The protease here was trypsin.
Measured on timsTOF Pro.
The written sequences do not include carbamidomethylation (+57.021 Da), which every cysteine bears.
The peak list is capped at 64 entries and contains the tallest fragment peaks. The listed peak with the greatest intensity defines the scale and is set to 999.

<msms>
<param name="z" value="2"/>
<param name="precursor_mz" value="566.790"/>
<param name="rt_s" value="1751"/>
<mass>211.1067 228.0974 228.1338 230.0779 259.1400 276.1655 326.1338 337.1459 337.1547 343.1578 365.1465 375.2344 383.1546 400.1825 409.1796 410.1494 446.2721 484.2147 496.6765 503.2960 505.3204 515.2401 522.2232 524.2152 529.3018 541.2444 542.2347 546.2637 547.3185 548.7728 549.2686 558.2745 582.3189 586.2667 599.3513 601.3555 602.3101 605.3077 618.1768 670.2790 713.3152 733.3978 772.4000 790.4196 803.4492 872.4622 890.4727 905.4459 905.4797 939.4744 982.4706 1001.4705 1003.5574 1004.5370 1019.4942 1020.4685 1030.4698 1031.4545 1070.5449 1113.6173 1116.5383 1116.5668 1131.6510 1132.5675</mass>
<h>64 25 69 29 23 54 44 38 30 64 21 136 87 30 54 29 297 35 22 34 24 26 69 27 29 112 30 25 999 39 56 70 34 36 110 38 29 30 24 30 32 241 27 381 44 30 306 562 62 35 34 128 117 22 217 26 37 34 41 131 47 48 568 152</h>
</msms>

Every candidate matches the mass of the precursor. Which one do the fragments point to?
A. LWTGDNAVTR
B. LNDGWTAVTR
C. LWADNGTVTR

B (LNDGWTAVTR). Match counts for b and y ions: 4 for A, 12 for B and 3 for C.

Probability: 99%
Labelled peaks: [(276.1655, "y2"), (375.2344, "y3"), (446.2721, "y4"), (547.3185, "y5"), (733.3978, "y6"), (790.4196, "y7"), (905.4459, "y8"), (1019.4942, "y9"), (228.1338, "b2"), (343.1578, "b3"), (400.1825, "b4"), (586.2667, "b5"), (259.1400, "y2-NH3"), (1001.4705, "y9-H2O"), (211.1067, "b2-NH3"), (326.1338, "b3-NH3"), (383.1546, "b4-NH3"), (670.2790, "b6-NH3"), (558.2745, "precursor-NH3 2+"), (1132.5675, "precursor"), (230.0779, "internal-ND")]